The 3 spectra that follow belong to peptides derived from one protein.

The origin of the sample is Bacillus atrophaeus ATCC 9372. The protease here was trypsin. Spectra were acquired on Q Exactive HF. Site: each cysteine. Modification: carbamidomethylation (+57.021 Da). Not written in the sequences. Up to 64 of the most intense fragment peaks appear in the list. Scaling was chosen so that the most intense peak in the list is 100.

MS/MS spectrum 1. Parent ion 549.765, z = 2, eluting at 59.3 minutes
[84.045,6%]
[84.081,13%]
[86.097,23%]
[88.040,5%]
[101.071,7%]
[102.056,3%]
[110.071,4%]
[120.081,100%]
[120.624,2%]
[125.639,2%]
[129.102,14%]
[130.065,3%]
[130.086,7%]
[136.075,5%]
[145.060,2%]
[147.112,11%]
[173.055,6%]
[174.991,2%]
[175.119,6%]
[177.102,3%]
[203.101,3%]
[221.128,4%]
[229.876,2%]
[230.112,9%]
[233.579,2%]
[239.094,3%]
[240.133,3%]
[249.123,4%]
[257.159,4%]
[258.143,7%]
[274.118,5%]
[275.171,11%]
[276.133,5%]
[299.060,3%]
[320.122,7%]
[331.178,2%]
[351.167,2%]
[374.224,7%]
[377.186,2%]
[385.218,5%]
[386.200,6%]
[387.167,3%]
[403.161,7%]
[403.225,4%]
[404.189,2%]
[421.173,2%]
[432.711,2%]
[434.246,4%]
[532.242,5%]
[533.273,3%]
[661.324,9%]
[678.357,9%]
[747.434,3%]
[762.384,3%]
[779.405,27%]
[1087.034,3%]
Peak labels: immonium F = 120.08, y6 = 779.41, y1-H2O = 129.10, immonium K-NH3 = 84.08, y2 = 275.17, y1 = 147.11, y5-NH3 = 661.32, internal-TQ = 230.11, y5 = 678.36, b4-H2O = 403.16, y1-NH3 = 130.09, y2-NH3 = 258.14, immonium Q = 101.07, b3 = 320.12, b2 = 173.06, y3-NH3 = 386.20, immonium Q-NH3 = 84.05, internal-QF = 276.13, y3-H2O = 385.22, a1 = 88.04, internal-FT-CO = 221.13, internal-FT = 249.12, y2-H2O = 257.16, y3 = 403.23, y6-NH3 = 762.38, y4-NH3 = 533.27, a2 = 145.06, b4 = 421.17, internal-QFQ = 404.19
ID: DGFTQFQQK
Reliability: 99%
Lower-ranked matches: none close

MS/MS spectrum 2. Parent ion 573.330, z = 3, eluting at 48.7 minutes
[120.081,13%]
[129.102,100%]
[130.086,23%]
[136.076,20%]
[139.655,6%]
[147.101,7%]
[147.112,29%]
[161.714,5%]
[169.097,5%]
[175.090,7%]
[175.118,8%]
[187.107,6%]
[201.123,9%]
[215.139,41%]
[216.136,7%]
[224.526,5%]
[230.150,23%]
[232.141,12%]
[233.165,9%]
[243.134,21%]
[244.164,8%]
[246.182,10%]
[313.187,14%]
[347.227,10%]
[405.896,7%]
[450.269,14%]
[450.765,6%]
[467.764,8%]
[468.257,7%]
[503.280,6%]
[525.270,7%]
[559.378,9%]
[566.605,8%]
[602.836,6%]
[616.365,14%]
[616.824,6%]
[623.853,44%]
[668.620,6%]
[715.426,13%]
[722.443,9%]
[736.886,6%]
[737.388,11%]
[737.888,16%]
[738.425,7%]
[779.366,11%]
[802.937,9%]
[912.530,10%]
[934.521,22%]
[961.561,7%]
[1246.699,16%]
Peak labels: y1-H2O = 129.10, y11(2+) = 623.85, a2 = 215.14, y1 = 147.11, internal-TK = 230.15, y1-NH3 = 130.09, y8 = 934.52, b2 = 243.13, immonium Y = 136.08, y11 = 1246.70, internal-KPS = 313.19, y2 = 246.18, y3 = 347.23, y5 = 559.38, y6 = 722.44, internal-VT = 201.12, y8(2+) = 467.76, y13(2+) = 738.43
ID: IETKPSKPDYLVTVK
Reliability: 99%
Lower-ranked matches: none close

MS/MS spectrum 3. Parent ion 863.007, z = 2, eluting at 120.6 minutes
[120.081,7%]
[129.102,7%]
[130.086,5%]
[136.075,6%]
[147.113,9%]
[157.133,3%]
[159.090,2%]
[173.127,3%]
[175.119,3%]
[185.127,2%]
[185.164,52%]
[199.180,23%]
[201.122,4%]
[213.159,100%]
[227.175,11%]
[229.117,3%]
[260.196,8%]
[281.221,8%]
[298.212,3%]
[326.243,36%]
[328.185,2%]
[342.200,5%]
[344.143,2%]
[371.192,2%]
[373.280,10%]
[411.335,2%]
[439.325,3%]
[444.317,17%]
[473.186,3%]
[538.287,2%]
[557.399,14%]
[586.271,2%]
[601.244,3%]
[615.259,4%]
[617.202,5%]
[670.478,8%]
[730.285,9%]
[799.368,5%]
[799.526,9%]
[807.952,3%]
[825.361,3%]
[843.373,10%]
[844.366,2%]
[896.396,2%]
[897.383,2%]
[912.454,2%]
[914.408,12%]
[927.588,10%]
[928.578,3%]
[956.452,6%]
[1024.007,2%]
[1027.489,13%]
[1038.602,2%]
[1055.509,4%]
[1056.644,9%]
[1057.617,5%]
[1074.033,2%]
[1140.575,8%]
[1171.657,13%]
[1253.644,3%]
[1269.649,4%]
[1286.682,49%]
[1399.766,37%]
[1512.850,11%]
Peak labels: b2 = 213.16, a2 = 185.16, y11 = 1286.68, y12 = 1399.77, b3 = 326.24, internal-LI-CO = 199.18, y4 = 444.32, y5 = 557.40, y10 = 1171.66, y13 = 1512.85, internal-LI = 227.18, y8 = 927.59, y3 = 373.28, y1 = 147.11, y7 = 799.53, y2 = 260.20, y6 = 670.48, y1-H2O = 129.10, internal-IID = 342.20, y1-NH3 = 130.09, internal-ID-CO = 201.12, y11-NH3 = 1269.65, b4 = 439.33, internal-IDDE = 473.19, internal-ID = 229.12, internal-LA-CO = 157.13, internal-ILA = 298.21, internal-IDD = 344.14, a4 = 411.34, internal-LA = 185.13, internal-QEI = 371.19
ID: VLIIDDEQEILALIK
Reliability: 99%
Lower-ranked matches: none close

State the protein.
YvrH (BATR1942_18425, A0ABM5M366).

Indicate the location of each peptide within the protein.
VLIIDDEQEILALIK (8-22), DGFTQFQQK (41-49), IETKPSKPDYLVTVK (211-225).

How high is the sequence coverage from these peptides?
39/236 residues (17%).